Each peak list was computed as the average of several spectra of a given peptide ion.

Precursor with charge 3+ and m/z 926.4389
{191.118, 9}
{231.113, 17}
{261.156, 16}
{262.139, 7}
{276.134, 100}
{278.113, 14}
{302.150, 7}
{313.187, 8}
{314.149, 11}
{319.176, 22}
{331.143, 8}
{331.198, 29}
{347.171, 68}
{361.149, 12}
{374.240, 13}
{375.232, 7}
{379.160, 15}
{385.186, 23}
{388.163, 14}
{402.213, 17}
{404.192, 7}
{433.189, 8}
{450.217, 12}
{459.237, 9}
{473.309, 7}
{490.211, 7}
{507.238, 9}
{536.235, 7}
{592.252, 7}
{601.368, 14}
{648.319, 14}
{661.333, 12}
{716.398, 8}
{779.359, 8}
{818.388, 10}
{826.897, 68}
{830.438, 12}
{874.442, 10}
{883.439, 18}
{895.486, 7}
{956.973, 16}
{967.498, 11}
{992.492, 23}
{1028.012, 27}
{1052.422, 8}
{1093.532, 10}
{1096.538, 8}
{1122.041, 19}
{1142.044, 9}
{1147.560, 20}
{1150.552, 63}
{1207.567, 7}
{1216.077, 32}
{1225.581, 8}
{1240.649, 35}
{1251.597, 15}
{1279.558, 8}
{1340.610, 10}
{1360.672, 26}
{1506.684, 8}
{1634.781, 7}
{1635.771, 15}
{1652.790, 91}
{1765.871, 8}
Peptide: GAFAMGGMAAFIPSKDEEHNN(+0.98)QVLNK
ID confidence: 0.95
Close rivals: none
Modifications: deamidation on N21 | Elemental formula: C120H185N33O39S2 | Taxon: Escherichia coli | Order not shown by the fragments: G1-F3, P13-K15, N25-K26
Assignments: y2 (261.16), y3 (374.24), y4 (473.31), y5 (601.37), y6 (716.40), y7 (830.44), y8 (967.50), y9 (1096.54), y10 (1225.58), y11 (1340.61), y14 (1652.79), y14^2 (826.90), y15 (1765.87), y15^2 (883.44), y16^2 (956.97), y17^2 (992.49), y18^2 (1028.01), y19^2 (1093.53), y20^2 (1122.04), y21^2 (1150.55), y22^2 (1216.08), y23^2 (1251.60), b3 (276.13), b4 (347.17), b7 (592.25), y10-H2O (1207.57), y14-H2O (1634.78), y14-NH3 (1635.77), y14-NH3^2 (818.39), y15-H2O^2 (874.44), y21-NH3^2 (1142.04), a4 (319.18), internal-PSK (313.19), internal-GMAA (331.14)

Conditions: Sample source (organism): Escherichia coli. Fragmented using HCD.